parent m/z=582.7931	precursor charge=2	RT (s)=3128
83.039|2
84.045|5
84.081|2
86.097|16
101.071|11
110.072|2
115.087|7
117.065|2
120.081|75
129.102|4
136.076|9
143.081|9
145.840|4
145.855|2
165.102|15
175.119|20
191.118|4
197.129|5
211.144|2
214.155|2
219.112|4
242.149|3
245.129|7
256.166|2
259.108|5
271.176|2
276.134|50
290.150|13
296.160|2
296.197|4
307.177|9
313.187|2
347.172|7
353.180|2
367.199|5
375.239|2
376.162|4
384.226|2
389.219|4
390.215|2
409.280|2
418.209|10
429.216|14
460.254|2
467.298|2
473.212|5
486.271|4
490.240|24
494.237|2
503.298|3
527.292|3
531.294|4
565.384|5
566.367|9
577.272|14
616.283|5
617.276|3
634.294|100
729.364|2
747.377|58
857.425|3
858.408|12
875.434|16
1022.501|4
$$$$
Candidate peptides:
#1 KEM(ox)QTLQDR	0.65
Measured neutral mass: 1163.572 Da
Identified fragments: 634.29 (b_5); 747.38 (b_6); 490.24 (int M(ox)QTL); 175.12 (y_1); 86.10 (Imm-L/I); 875.43 (b_7); 429.22 (b_7-H2O(2+)); 290.15 (y_2); 858.41 (b_7-NH3); 101.07 (Imm-Q); 418.21 (y_3); 84.05 (Imm-E-H2O); 616.28 (b_5-H2O); 531.29 (y_4); 857.43 (b_7-H2O); 84.08 (Imm-K-NH3); 729.36 (b_6-H2O)

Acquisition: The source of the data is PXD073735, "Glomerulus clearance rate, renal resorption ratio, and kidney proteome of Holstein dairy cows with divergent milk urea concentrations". Sampled organism(s): Bos taurus. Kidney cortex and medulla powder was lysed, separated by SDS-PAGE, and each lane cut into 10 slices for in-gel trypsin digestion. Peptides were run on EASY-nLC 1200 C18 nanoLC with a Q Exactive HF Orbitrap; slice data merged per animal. Sample conditions: strain: German Holstein; material: kidney cortex and medulla; medium: total mixed ration, 15% crude protein. The proteins underwent trypsin digestion. Measured on Q Exactive HF.